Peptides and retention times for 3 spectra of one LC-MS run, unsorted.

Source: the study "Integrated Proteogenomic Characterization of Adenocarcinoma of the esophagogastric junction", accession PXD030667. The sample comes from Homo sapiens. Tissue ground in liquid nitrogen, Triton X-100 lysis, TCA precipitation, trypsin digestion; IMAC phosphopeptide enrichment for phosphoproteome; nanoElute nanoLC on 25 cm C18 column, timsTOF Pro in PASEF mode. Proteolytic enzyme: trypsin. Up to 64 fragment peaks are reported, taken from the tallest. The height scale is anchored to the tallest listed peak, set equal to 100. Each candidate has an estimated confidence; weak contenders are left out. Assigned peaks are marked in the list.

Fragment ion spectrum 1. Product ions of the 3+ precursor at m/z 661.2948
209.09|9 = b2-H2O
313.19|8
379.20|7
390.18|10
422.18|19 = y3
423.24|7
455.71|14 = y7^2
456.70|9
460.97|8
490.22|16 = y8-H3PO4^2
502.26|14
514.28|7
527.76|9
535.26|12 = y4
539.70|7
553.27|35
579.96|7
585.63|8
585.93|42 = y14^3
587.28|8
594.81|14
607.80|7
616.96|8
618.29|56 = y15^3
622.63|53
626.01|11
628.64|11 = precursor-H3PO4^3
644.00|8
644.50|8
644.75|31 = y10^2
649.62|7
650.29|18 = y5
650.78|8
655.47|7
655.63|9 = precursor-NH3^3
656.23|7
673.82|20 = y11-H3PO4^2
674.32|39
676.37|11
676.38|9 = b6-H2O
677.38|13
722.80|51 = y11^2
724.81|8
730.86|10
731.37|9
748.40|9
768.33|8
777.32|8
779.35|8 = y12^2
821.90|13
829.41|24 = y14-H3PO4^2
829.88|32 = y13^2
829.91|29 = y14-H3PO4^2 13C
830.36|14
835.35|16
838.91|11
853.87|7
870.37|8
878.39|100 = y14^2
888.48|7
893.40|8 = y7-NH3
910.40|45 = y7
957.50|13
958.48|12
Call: EPPTIRPNS[+79.9663]PYDLC[+57.0215]SR
Posterior probability: 0.99
Eluted at 36.2 min

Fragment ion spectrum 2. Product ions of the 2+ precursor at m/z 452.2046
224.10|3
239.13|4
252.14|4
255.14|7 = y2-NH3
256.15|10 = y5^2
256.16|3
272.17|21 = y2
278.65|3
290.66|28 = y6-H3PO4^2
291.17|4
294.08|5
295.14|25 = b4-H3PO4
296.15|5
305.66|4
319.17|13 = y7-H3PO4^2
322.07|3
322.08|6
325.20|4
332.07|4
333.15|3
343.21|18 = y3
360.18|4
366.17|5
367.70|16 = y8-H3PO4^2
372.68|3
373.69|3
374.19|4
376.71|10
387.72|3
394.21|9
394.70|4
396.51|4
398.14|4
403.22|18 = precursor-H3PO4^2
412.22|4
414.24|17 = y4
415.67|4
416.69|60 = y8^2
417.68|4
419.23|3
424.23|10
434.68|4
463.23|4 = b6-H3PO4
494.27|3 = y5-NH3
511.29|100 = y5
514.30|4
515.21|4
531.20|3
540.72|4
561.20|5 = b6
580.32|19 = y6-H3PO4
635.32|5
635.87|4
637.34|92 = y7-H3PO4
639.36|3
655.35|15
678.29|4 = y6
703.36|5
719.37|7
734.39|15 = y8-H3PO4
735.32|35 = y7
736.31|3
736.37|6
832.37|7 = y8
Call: APGS[+79.9663]PAAPR
Posterior probability: 0.99
Eluted at 12.9 min

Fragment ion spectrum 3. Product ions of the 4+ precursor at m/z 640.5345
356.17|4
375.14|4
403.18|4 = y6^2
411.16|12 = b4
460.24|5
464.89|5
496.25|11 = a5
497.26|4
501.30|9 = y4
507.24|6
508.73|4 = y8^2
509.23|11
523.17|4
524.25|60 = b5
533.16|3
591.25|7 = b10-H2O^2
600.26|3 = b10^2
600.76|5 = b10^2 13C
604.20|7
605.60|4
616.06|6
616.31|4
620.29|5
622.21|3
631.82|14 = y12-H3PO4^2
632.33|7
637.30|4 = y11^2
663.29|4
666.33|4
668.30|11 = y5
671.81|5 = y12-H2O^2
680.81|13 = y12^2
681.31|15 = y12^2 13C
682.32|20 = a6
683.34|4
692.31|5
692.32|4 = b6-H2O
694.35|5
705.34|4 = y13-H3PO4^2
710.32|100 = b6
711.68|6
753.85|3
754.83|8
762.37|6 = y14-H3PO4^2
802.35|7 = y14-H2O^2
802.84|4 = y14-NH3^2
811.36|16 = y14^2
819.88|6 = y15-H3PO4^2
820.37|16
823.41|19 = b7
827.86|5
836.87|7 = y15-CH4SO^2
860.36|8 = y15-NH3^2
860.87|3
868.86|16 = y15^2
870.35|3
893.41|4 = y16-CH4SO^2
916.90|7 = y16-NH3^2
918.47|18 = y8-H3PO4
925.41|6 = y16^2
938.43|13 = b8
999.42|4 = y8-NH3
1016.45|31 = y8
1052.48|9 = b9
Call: HGTDLWIDNM[+15.9949]SSAVPNHS[+79.9663]PEKK
Posterior probability: 0.99
Eluted at 31.5 min